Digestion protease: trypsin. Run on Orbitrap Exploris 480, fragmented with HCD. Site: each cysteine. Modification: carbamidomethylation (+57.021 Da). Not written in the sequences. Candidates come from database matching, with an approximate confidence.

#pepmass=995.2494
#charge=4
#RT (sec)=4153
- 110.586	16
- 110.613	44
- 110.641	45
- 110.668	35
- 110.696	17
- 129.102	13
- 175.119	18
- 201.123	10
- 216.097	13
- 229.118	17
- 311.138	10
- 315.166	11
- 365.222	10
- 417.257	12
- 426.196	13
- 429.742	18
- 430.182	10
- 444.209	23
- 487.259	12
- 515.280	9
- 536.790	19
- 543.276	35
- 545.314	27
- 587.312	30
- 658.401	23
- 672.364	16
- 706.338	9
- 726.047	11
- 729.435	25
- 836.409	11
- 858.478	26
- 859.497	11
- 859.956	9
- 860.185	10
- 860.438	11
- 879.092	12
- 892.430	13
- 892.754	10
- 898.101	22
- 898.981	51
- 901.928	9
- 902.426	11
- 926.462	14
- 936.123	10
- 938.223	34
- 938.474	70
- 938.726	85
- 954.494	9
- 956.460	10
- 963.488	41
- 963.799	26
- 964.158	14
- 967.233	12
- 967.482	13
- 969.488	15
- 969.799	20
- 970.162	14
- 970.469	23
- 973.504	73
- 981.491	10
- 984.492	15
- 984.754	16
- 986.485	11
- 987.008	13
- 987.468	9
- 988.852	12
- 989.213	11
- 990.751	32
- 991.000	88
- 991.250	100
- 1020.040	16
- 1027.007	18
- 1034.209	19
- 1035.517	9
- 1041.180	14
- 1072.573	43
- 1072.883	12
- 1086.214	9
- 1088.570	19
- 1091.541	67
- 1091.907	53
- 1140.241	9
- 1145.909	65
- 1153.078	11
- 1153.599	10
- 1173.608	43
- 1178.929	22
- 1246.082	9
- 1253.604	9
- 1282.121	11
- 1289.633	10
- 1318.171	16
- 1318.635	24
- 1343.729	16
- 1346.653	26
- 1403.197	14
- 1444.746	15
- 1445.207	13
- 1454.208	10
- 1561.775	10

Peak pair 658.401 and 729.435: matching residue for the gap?
The match is alanine (A): gap 71.034, residue mass 71.037.

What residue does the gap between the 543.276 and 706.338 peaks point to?
The interval measures 163.062 and matches tyrosine (Y), residue mass 163.063.

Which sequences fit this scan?
1. LDSQVYGDHTSQITKEHLEPNLEGLTVDEAIQNKR, probability 0.99

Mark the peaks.
175.119 y1, 201.123 a2, 216.097 int(SQ), 229.118 b2, 315.166 int(SQV), 365.222 y6^2, 417.257 y3, 426.196 b4-18, 429.742 y7^2, 444.209 b4, 487.259 y8^2, 515.280 a5, 536.790 y9^2, 543.276 b5, 545.314 y4, 587.312 y10^2, 658.401 y5, 672.364 y12^2, 706.338 b6, 726.047 y19^3, 729.435 y6, 858.478 y7, 879.092 b23^3, 898.101 b24^3, 898.981 y16^2, 901.928 b16^2, 902.426 b16^2 13C, 938.223 y33^4, 938.474 y33^4 13C, 938.726 y33^4 13C2, 954.494 y17-18^2, 963.488 y17^2, 969.488 b26^3, 970.469 b17^2, 973.504 y8, 990.751 precursor-18^4, 991.000 precursor-17^4, 991.250 precursor-17^4 13C, 1020.040 y18^2, 1027.007 b18^2, 1034.209 y27^3, 1072.573 y9, 1088.570 y19^2, 1145.909 y30^3, 1153.078 y20^2, 1173.608 y10, 1178.929 y31^3, 1253.604 b22^2, 1343.729 y12, 1346.653 b24^2, 1403.197 b25^2, 1445.207 b26-17^2